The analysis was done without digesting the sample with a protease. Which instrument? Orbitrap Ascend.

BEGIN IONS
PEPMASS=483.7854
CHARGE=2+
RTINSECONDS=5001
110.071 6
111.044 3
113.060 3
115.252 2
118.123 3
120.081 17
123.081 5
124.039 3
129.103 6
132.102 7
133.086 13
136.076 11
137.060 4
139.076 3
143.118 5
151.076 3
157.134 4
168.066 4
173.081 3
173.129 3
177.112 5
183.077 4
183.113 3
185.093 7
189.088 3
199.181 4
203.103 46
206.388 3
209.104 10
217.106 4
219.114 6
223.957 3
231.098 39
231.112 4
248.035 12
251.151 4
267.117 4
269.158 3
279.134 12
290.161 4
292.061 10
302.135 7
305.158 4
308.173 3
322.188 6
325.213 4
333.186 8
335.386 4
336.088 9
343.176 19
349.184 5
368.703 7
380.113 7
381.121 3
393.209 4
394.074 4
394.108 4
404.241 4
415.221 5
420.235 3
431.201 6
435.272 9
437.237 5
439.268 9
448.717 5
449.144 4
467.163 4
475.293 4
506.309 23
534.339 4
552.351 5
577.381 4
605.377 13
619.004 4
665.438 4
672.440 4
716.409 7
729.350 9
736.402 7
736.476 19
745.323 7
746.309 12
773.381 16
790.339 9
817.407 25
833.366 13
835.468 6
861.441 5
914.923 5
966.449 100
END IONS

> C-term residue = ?
Leucine or isoleucine, i.e. L/I.

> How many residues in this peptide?
It contains 9 residues.

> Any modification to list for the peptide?
None to report.

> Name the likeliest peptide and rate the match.
TEALIHAVL
Assignment confidence: near certain

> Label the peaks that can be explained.
110.071 (immonium H) | 132.102 (y_1) | 203.103 (a_2) | 231.098 (b_2) | 302.135 (b_3) | 308.173 (int(HAV)) | 322.188 (int(IHA)) | 333.186 (b_6^2) | 368.703 (b_7^2) | 415.221 (b_4) | 435.272 (int(ALIH)) | 439.268 (y_4) | 552.351 (y_5) | 665.438 (y_6) | 736.402 (b_7) | 736.476 (y_7) | 835.468 (b_8)

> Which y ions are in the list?
y1, y4, y5, y6 and y7.